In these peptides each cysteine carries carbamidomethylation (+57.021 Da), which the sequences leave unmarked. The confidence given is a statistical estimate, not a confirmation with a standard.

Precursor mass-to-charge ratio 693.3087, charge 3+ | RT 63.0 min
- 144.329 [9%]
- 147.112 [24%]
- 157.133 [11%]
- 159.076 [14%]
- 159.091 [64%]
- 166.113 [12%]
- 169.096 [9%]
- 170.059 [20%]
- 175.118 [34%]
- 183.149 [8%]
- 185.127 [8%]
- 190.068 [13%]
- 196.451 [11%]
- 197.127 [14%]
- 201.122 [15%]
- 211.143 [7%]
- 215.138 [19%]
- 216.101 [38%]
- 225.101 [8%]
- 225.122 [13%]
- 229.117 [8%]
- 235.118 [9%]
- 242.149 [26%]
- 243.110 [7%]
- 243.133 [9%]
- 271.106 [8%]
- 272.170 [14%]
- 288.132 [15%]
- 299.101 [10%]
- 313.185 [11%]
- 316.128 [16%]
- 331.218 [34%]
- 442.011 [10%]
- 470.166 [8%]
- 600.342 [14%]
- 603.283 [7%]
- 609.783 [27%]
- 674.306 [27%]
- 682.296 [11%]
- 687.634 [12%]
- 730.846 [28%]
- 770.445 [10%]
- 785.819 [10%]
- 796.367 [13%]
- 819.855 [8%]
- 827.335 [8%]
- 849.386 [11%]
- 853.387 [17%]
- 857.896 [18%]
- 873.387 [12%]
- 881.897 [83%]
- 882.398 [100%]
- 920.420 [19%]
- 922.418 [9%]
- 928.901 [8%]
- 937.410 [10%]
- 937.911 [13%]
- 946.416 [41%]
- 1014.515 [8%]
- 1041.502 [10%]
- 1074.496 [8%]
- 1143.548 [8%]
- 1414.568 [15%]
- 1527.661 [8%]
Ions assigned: [(175.118, "y1 +R"), (331.218, "y2 +R"), (166.113, "y2++"), (609.783, "y10++"), (674.306, "y11++ +E"), (730.846, "y12++ +I"), (796.367, "y13++ +M"), (853.387, "y14++ +N"), (881.897, "y15++ +G"), (946.416, "y16++ +E"), (316.128, "b2 +WE"), (603.283, "y5-NH3"), (1041.502, "y9-NH3"), (873.387, "y15-NH3++"), (937.410, "y16-H2O++"), (937.911, "y16-NH3++"), (470.166, "b4-NH3"), (288.132, "a2"), (687.634, "precursor-NH3+++"), (215.138, "int IE-CO"), (225.122, "int IE-H2O"), (243.110, "int NQ"), (243.133, "int IE"), (159.091, "Imm-W"), (882.398, "y15++ M+1")]
Putative peptide: WEGNMIECPNQVSSDRR (confident)
Modified residues: only the fixed ones; Formula: C84H132N28O30S2; Precursor mass error: -3.0 ppm; Backbone bonds with an ion: 9 of 16; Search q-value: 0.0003; Protein match: Uncharacterized LOC115589137 (LOC115589137, A0A671TRU1); Position in protein: 114-130; Observed mass: 2076.904 Da; Stretches of unproven order: C8-D15

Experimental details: Organism of origin: Sparus aurata. Sample conditions: material: skin mucus; treatment: hypoxia. Digested with trypsin. Spectra from Q Exactive.